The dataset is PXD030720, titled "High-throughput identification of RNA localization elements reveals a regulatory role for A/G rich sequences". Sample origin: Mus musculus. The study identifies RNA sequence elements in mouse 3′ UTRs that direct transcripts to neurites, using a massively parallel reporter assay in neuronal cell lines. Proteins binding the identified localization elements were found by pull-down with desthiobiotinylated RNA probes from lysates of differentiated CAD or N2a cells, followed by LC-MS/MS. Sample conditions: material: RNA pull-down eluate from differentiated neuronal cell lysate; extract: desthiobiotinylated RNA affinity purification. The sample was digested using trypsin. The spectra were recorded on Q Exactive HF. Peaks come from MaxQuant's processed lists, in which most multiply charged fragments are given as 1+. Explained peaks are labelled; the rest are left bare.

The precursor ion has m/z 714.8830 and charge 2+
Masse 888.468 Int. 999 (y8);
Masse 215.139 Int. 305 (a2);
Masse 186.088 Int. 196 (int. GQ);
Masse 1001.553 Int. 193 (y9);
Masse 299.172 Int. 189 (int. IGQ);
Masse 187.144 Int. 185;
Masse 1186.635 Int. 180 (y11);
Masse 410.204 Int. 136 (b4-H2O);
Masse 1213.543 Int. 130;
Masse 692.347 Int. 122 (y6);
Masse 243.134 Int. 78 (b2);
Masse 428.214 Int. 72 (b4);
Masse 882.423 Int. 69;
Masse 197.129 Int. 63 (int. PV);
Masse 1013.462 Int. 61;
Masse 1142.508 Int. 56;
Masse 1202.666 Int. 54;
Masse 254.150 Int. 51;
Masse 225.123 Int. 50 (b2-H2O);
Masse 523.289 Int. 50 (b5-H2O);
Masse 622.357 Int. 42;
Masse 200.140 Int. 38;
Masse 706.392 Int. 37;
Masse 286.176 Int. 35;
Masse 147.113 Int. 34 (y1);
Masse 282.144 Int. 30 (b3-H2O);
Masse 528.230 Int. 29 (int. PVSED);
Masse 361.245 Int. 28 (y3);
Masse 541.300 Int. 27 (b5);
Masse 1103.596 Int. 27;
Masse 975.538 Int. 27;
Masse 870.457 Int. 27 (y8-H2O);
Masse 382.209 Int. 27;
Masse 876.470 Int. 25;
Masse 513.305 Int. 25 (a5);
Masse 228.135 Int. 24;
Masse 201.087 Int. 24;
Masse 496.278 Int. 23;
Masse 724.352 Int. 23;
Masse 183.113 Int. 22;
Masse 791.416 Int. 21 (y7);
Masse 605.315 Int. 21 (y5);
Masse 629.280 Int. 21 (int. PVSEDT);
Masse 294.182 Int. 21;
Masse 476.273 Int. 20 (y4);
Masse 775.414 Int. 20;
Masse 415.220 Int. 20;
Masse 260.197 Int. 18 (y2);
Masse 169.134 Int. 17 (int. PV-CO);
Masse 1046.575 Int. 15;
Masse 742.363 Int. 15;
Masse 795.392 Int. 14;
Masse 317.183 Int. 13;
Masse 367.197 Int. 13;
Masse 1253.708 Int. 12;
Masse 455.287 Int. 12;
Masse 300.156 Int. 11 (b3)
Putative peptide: EIGQLPVSEDTLK (confidence 0.99)
Modifications: none
Molecular formula: C62H105N15O23
Precursor error: +0.5 ppm
Matched intensity: 72%
Backbone bonds with an ion: 11 of 12
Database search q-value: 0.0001
From protein: Neugrin (Ngrn, Q99KS2)
Location: 149-161
Precursor neutral mass: 1427.751 Da
Order not fixed by the main ion series: E1-I2